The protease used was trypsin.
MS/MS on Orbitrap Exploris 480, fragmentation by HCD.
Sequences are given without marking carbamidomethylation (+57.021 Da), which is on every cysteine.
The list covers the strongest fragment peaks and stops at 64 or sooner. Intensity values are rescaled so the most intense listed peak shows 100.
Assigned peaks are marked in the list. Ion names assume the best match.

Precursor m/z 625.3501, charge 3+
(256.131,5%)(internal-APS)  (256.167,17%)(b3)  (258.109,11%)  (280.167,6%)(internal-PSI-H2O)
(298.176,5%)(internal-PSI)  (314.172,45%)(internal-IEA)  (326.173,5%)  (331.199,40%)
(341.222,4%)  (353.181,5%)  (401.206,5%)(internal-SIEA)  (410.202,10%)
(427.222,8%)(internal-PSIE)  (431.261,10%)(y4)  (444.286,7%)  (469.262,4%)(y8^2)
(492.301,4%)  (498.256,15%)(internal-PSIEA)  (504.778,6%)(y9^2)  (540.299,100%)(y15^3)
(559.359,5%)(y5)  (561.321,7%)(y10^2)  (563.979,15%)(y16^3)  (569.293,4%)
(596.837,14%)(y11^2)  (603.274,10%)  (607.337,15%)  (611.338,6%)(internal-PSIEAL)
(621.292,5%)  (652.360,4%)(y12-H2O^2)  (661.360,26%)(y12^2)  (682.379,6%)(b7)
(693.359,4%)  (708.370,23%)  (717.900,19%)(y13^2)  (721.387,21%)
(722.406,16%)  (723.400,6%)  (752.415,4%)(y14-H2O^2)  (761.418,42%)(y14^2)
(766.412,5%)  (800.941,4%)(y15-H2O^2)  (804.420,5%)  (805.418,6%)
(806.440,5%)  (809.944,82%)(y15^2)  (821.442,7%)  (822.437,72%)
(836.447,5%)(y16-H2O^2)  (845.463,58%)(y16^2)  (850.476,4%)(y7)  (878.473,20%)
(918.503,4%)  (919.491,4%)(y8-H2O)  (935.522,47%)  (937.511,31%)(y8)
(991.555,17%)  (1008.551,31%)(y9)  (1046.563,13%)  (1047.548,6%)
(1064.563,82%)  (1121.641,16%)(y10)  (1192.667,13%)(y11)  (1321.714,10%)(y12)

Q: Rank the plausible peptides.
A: AIAPSIEALASQYKGQVK
Conf.: 99%